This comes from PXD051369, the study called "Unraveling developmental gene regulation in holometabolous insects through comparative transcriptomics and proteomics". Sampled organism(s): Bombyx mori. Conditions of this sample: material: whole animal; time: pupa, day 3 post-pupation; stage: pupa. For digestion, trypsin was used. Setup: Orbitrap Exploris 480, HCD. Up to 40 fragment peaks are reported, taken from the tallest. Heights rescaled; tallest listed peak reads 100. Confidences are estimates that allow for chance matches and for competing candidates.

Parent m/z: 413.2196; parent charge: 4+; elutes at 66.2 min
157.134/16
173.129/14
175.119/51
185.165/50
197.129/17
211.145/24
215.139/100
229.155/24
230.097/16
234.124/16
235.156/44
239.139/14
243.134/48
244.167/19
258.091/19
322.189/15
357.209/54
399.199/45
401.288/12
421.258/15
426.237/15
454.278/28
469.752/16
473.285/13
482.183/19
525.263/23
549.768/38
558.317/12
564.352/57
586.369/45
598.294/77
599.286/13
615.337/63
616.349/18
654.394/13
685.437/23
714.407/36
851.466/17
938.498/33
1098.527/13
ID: LEIVPC[+57.0215]SHVGHVFR 99%
Elemental formula: C74H116N22O19S; Precursor mass error: -0.9 ppm; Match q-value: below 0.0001; Measured neutral mass: 1648.849 Da
Ions assigned:
157.134/16 ?
173.129/14 ?
175.119/51 y1
185.165/50 ?
197.129/17 int(VP)
211.145/24 ?
215.139/100 a2
229.155/24 ?
230.097/16 int(PC[+57.0215]-28)
234.124/16 ?
235.156/44 ?
239.139/14 ?
243.134/48 b2
244.167/19 ?
258.091/19 int(PC[+57.0215])
322.189/15 y2
357.209/54 ?
399.199/45 y10^3
401.288/12 ?
421.258/15 y3
426.237/15 y7^2
454.278/28 ?
469.752/16 y8^2
473.285/13 ?
482.183/19 int(PC[+57.0215]SH)
525.263/23 ?
549.768/38 y9^2
558.317/12 y4
564.352/57 ?
586.369/45 ?
598.294/77 y10^2
599.286/13 ?
615.337/63 y5
616.349/18 ?
654.394/13 ?
685.437/23 ?
714.407/36 y6
851.466/17 y7
938.498/33 y8
1098.527/13 y9